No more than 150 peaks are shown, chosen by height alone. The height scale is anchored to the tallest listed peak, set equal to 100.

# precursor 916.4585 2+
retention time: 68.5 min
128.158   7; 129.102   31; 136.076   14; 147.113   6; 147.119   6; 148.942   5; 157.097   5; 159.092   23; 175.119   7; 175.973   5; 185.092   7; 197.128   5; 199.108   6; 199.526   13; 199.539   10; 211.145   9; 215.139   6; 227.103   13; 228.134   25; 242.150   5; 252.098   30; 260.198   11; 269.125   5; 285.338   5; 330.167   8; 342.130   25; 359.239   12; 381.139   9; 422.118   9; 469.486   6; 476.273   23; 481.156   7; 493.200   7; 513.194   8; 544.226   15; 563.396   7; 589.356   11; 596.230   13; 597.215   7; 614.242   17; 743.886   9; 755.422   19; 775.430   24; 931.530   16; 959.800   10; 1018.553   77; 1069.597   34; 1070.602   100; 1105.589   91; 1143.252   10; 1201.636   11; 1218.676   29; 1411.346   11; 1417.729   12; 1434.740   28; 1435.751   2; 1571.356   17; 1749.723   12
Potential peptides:
1) [+57.0215]-NPEDTLSSGVWLSELK	possible
Neutral mass: 1830.902 Da
Marked peaks: y1-H2O at 129.102; y1 at 147.113; internal GV at 157.097; immonium W at 159.092; internal TL-H2O at 197.128; internal PE-CO at 199.108; internal TL at 215.139; internal PE at 227.103; b2-NH3 at 252.098; y2 at 260.198; b2 at 269.125; internal DTL at 330.167; internal PED at 342.130; b3-NH3 at 381.139; y4 at 476.273; b4 at 513.194; y5 at 589.356; b5-H2O at 596.230; b5-NH3 at 597.215; b5 at 614.242; y6 at 775.430; y8 at 931.530; y9 at 1018.553; y10 at 1105.589; y11-NH3 at 1201.636; y11 at 1218.676; y13-NH3 at 1417.729; y13 at 1434.740; y13 iso1 at 1435.751

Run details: Source organism: Schistosoma mansoni. Conditions of this sample: material: esophageal fragment; time: adult, 45 days after mouse infection. The proteins were cleaved with trypsin.